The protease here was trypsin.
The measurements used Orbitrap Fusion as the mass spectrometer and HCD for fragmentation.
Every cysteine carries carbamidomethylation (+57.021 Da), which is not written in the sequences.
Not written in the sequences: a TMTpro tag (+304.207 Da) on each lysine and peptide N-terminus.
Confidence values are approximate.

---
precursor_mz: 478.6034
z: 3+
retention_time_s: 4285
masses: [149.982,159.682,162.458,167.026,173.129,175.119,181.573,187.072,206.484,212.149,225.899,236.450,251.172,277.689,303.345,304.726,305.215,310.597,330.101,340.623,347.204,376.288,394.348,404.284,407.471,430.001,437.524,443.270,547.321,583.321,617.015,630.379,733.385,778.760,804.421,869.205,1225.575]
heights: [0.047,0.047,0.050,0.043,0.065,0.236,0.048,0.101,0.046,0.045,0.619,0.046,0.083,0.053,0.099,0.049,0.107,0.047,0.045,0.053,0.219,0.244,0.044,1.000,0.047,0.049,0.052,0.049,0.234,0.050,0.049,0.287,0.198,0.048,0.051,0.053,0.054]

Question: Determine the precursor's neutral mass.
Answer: It is 1432.788 Da, since (m/z − 1.00728) × 3 gives that value.

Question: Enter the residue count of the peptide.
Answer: Length: 11 residues.

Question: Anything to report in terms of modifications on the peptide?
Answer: None.

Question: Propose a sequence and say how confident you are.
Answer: VPEAGESLATR
Certainty: 99%

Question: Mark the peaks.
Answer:
mz,ion
175.119,y1
347.204,y3
547.321,y5
733.385,y7
804.421,y8
404.284,b1
630.379,b3
376.288,a1
187.072,int(GE)
305.215,cleaved tag

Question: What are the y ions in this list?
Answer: y1, y3, y5, y7 and y8.

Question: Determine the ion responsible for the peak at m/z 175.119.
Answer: m/z 175.119 corresponds to y1, i.e. the last residue (R), charge 1+.

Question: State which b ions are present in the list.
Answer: b1 and b3.